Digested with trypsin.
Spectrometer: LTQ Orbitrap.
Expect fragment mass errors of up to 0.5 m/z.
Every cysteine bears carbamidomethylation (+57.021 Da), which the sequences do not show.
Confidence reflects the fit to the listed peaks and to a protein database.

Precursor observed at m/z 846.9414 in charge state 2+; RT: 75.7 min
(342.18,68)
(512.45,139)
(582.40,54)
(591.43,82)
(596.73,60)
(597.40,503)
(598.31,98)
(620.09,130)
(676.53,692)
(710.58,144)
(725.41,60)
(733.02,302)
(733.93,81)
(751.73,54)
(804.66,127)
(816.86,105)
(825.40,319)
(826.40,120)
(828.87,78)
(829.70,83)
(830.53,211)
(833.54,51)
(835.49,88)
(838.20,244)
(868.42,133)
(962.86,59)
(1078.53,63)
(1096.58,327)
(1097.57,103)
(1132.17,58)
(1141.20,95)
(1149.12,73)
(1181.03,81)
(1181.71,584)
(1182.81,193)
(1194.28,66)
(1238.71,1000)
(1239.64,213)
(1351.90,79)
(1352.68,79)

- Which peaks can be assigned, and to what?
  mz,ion
597.40,y(5)+
710.58,y(6)+ +L
825.40,y(7)+ +D
1181.71,y(10)+ +PCV
1238.71,y(11)+ +G
620.09,y(11)++
1351.90,y(12)+ +L
676.53,y(12)++
733.02,y(13)++ +L
342.18,b(3)+ +DLL
512.45,b(5)+ +LG
868.42,b(8)+ +PCV
1096.58,b(10)+ +DL
582.40,y(10)-H2O++
1078.53,b(10)-H2O+
591.43,b(6)-H2O+ or y(10)++
838.20,prec-H2O++
598.31,y(5)+ M+1
826.40,y(7)+ M+1
1097.57,b(10)+ M+1
1182.81,y(10)+ M+1
1239.64,y(11)+ M+1

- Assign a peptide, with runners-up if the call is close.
  DLLLGPCVDLPMTSR[+6.0201]
Confidence: 99%